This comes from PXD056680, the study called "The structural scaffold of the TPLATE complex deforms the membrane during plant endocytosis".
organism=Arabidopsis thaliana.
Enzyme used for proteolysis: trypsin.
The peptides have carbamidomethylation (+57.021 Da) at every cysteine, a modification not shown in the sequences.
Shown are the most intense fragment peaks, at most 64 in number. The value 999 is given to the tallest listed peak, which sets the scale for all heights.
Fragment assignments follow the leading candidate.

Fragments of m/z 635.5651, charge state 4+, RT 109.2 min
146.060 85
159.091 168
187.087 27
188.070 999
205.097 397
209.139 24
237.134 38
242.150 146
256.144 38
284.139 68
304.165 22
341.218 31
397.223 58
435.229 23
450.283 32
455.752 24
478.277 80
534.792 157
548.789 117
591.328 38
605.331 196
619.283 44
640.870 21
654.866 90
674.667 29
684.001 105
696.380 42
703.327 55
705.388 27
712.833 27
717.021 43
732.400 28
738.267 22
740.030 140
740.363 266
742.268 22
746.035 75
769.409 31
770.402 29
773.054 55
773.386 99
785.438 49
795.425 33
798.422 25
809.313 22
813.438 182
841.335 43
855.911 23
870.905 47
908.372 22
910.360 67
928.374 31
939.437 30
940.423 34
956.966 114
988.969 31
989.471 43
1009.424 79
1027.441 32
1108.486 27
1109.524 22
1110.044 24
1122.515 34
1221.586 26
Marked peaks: 205.10 [y1], 605.33 [b10^2], 813.44 [b7], 159.09 [imm. W], 242.15 [b2], 548.79 [b9^2], 956.97 [b17^2], 684.00 [b18^3], 654.87 [b11^2], 478.28 [b4], 746.04 [b20^3], 397.22 [internal-PWL], 785.44 [a7], 717.02 [b19^3], 696.38 [b12-18^2], 795.43 [b7-18], 450.28 [a4], 341.22 [b3], 732.40 [b13-17^2], 705.39 [b12^2], 187.09 [y1-18], 798.42 [b14^2], 455.75 [b8^2], 304.17 [y2]
Best candidate: IQVHPTHPWLVTADDSDHVSVW
How sure: 0.99
Elemental formula: C116H167N31O34
Calculated monoisotopic mass: 2538.2292 Da
Explained intensity: 42%
Backbone bonds with an ion: 15 of 21
Measured neutral mass: 2538.231 Da
Peptide ends: one end was not made by the enzyme